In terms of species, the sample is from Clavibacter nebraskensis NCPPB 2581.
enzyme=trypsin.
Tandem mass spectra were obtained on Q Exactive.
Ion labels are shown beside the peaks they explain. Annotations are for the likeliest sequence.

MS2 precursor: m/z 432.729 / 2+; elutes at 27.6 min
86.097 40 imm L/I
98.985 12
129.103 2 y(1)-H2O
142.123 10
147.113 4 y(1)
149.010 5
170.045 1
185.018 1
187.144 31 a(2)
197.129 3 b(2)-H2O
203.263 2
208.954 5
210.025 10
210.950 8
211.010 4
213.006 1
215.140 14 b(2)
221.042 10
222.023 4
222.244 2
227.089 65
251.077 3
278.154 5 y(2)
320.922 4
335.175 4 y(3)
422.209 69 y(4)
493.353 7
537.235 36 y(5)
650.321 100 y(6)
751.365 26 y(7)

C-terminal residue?
Lysine (K)

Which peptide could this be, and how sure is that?
ITLDSGMK
Probability correct: 99%